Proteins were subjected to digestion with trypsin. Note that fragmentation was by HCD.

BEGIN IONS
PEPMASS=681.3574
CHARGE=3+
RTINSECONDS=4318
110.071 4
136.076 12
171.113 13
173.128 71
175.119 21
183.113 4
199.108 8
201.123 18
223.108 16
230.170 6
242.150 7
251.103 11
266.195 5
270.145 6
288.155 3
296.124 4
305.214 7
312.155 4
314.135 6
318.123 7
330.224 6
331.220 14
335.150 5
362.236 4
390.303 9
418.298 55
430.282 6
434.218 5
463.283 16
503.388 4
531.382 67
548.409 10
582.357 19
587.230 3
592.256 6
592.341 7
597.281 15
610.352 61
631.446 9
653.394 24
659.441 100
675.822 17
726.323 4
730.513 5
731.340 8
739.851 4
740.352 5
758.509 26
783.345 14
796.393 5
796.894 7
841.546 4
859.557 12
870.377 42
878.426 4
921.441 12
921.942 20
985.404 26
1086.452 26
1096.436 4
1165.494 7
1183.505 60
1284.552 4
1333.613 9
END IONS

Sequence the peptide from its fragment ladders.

The precursor sits at m/z 681.3574 with charge 3+, so the neutral mass is 2041.050 Da.

y ions in order from the C-terminus, measured from water plus a proton (19.018):
y1 175.119: +156.101 = R
y2 335.150: +160.031 = C(+57.02)
y3 434.218: +99.068 = V
y4 597.281: +163.063 = Y
y5 726.323: +129.042 = E
y6 783.345: +57.022 = G
y7 870.377: +87.032 = S
y8 985.404: +115.027 = D
y9 1086.452: +101.048 = T
y10 1183.505: +97.053 = P
y11 1284.552: +101.047 = T
What remains between the final y ion and the whole peptide (MH+)? 757.51 = a stretch that the mass alone does not identify

Start at 1.007 (a proton) and follow the b series from the N-terminus:
b1 418.298: +417.291 = L/I with the terminal +304.21
b2 531.382: +113.084 = L/I
b3 659.441: +128.059 = Q
b4 758.509: +99.068 = V
b5 859.557: +101.048 = T

Record: peptide (tmtpro)-LLQVTPTDSGEYVC(cam)R, matched; mass 2041.047 Da, calculated. The ladders do not distinguish L from I.

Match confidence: 99%
Annotated peaks:
136.076  imm Y
171.113  int TP-CO
173.128  int VT-CO
175.119  y1
183.113  int VT-H2O
199.108  int TP
201.123  int VT
242.150  int LQ
296.124  int PTD-H2O
305.214  tag ion
314.135  int PTD
318.123  y2-NH3
335.150  y2
390.303  a1
418.298  b1
434.218  y3
503.388  a2
531.382  b2
587.230  int PTDSGE
592.256  y10^2
597.281  y4
631.446  a3
659.441  b3
726.323  y5
730.513  a4
758.509  b4
783.345  y6
841.546  b5-H2O
859.557  b5
870.377  y7
985.404  y8
1086.452  y9
1165.494  y10-H2O
1183.505  y10
1284.552  y11